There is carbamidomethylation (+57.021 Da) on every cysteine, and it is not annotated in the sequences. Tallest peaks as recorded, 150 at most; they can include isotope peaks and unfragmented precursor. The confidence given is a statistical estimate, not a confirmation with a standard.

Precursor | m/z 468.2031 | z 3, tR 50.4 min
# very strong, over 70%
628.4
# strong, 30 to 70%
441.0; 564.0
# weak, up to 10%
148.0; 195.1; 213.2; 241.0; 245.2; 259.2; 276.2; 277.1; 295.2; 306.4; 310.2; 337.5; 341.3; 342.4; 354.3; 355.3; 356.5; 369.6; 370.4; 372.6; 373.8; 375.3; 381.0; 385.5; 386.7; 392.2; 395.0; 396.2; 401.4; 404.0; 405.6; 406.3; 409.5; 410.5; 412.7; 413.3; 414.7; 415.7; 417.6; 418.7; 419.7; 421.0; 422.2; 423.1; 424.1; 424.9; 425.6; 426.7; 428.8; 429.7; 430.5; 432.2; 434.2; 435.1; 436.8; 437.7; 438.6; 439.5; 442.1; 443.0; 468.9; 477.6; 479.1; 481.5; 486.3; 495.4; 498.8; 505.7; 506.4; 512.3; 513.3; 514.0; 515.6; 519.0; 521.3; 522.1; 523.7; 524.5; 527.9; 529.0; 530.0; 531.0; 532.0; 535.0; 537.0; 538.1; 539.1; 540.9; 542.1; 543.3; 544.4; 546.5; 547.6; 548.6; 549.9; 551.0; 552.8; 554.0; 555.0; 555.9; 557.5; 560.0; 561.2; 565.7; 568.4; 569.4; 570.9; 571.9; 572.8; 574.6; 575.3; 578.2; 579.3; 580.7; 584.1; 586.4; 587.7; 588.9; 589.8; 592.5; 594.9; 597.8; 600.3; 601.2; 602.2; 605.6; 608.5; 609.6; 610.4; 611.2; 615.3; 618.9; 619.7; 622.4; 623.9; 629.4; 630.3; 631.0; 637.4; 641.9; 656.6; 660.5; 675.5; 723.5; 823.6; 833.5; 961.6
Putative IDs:
#1 FFKRMEDGDEE 55%
#2 EFFKRMEDGDE 35%
Observed mass: 1401.587 Da
Assigned peaks for the leading candidate:
y10²⁺ or b10²⁺ 628.4
b9²⁺ 564.0
y10-H2O²⁺ or b10-H2O²⁺ 618.9
y1 148.0
y2-H2O 259.2

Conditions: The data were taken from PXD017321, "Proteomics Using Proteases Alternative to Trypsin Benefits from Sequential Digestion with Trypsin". The sample derives from Schizosaccharomyces pombe OY26. Note that the data were acquired on LTQ Orbitrap Elite with CID fragmentation. Fragment masses are of low resolution, good to about 0.5 m/z.